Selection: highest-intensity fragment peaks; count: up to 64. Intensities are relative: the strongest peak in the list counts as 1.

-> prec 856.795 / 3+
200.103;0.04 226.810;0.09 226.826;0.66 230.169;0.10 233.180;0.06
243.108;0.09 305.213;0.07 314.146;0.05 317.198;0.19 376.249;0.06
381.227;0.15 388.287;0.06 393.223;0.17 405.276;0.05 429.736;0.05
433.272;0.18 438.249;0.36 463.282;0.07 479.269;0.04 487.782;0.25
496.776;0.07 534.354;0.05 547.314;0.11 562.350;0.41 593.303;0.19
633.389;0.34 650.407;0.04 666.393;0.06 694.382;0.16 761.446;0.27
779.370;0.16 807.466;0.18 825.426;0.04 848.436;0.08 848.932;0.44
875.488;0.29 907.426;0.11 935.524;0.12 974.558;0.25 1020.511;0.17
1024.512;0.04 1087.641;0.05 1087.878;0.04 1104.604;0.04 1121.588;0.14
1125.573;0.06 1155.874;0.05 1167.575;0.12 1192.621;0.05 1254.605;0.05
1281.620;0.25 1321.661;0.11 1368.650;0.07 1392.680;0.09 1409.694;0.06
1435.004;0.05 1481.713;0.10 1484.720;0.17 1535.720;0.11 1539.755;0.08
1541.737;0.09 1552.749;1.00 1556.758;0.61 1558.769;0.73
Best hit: (tmtpro)-ASVAQNVILNETK(tmtpro)DDATGN
Confidence in the match: 99%
Calculated mass: 2567.3688 Da
Bond coverage: 12 of 18
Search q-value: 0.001
Precursor neutral mass: 2567.363 Da
Specificity: one end was not made by the enzyme
Order not shown by the fragments: K13-N19
Fragment matches: 305.213 is tag ion | 376.249 is b1+ | 463.282 is b2+ | 534.354 is a3+ | 562.350 is b3+ | 633.389 is b4+ | 761.446 is b5+ | 875.488 is b6+ | 974.558 is b7+ | 1024.512 is y7+ | 1087.641 is b8+ | 1125.573 is y8+ | 1254.605 is y9+ | 1368.650 is y10+

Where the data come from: Enzymatic digestion was performed using trypsin. The experiment used Orbitrap Fusion Lumos as its mass spectrometer.